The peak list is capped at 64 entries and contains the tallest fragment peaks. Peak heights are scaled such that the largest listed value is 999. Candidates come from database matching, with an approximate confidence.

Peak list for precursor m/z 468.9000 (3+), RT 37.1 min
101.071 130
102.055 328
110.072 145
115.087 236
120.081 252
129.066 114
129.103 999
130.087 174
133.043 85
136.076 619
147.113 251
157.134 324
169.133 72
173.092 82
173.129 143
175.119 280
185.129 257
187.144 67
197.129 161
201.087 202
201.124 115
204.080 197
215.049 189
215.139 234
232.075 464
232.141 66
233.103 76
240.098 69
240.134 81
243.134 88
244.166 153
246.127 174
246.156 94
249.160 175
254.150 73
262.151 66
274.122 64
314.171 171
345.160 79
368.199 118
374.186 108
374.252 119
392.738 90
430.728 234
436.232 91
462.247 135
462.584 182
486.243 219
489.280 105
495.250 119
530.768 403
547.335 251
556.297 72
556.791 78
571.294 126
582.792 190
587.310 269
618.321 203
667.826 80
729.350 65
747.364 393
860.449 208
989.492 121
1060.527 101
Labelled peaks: {"175.119": "y1", "246.156": "y2", "374.252": "y3", "489.280": "y4", "618.321": "y5", "747.364": "y6", "374.186": "y6 2+", "860.449": "y7", "430.728": "y7 2+", "989.492": "y8", "495.250": "y8 2+", "1060.527": "y9", "530.768": "y9 2+", "587.310": "y10 2+", "232.075": "b2", "345.160": "b3", "729.350": "y6-H2O", "486.243": "y8-H2O 2+", "204.080": "a2", "314.171": "int LAE", "102.055": "imm(E)", "133.043": "imm(C(cam))"}
Peptide call: AC(cam)LAEIEEDKAR (99%)
Modifications: carbamidomethylation on C2; Formula: C57H97N17O22S; Calculated monoisotopic mass: 1403.6715 Da; Mass error: +4.8 ppm; Share of listed intensity explained: 38%; Bond coverage: 10 of 11; From protein: DNA-dependent protein kinase catalytic subunit (PRKDC, P78527); Organism: Homo sapiens

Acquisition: Sampled organism(s): Homo sapiens. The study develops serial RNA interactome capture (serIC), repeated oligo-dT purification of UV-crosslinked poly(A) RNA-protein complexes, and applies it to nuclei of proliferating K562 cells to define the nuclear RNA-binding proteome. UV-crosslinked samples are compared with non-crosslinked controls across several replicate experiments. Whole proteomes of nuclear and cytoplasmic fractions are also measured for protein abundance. Recorded for this sample: strain: K562; material: nuclear fraction; extract: total protein; method: nanoLC-MS/MS Q Exactive Plus, data-dependent. Fragmentation used: HCD.